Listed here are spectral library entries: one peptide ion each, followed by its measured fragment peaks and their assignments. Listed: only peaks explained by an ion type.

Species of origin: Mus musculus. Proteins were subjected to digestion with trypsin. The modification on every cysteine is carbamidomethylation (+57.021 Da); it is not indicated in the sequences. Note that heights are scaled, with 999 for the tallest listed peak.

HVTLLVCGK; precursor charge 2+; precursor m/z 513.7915
110.072 | 999 immonium H
129.102 | 259 y1-H2O
130.087 | 113 y1-NH3
133.043 | 104 immonium C(cam)
147.112 | 183 y1
186.124 | 51 y2-H2O
187.143 | 54 internal TL-CO
199.180 | 431 internal LL-CO
204.135 | 182 y2
209.140 | 919 a2
215.140 | 71 internal TL
227.176 | 116 internal LL
237.135 | 601 b2
328.222 | 126 internal TLL
364.165 | 505 y3
427.290 | 93 internal VTLL
451.267 | 69 b4
463.231 | 165 y4
504.784 | 68 precursor-H2O++
564.354 | 158 b5
576.315 | 95 y5
663.422 | 56 b6
790.447 | 497 y7
889.511 | 128 y8
Estimated probability: 99%

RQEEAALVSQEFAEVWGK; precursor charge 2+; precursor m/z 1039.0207
101.072 | 115 immonium Q
120.081 | 194 immonium F
129.102 | 283 y1-H2O
130.086 | 106 y1-NH3
147.112 | 220 y1
159.091 | 367 immonium W
186.124 | 99 y2-H2O
201.087 | 104 internal EA
204.134 | 608 y2
216.097 | 74 internal SQ
345.139 | 137 internal SQE
348.154 | 89 internal EFA
373.187 | 81 y3-NH3
390.213 | 999 y3
414.210 | 71 b3
489.282 | 323 y4
543.250 | 95 b4
614.286 | 89 b5
618.328 | 139 y5
621.310 | 305 b11++
685.322 | 165 b6
686.333 | 86 b12-NH3++
689.363 | 107 y6
694.845 | 109 b12++
695.346 | 112 b12++ isotope
730.362 | 75 b13++
730.863 | 115 b13++ isotope
794.887 | 88 b14++
795.387 | 120 b14++ isotope
798.412 | 336 b7
836.431 | 102 y7
869.485 | 132 a8
897.477 | 632 b8
984.508 | 133 b9
1030.514 | 135 precursor-NH3++
1112.568 | 139 b10
1180.556 | 137 y10
1241.610 | 270 b11
1388.690 | 104 b12
1459.708 | 121 b13
1460.718 | 133 b13 isotope
1588.760 | 355 b14
1589.760 | 424 b14 isotope
1659.827 | 79 a15
1660.841 | 148 a15 isotope
1687.827 | 238 b15
1688.828 | 409 b15 isotope
Estimated probability: 99%